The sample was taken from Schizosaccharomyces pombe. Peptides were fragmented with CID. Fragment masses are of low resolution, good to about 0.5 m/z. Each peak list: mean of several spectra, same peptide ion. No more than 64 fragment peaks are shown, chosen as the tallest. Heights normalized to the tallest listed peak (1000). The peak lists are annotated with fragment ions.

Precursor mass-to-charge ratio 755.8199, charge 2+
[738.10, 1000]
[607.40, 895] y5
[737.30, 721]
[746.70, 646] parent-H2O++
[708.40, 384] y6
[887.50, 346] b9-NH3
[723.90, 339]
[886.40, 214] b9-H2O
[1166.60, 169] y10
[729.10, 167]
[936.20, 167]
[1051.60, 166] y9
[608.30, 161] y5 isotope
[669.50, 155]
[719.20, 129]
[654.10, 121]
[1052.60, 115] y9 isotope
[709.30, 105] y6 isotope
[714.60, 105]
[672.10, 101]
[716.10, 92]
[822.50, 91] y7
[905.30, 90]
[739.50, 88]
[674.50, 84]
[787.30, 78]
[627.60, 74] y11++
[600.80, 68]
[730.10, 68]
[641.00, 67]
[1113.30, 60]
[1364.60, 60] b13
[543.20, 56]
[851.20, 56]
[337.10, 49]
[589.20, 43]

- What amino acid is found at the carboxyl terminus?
  Lysine (K).

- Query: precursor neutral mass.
  Evaluating 2 × (m/z − 1.00728) gives 1509.625 Da.

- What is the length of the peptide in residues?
  Residues: 14.

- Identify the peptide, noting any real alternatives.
  VGTSDDNNTPM(ox)SEK, probability 99%

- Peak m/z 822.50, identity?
  That peak, m/z 822.50, is y7: the last 7 residues (NTPMSEK), charge 1+.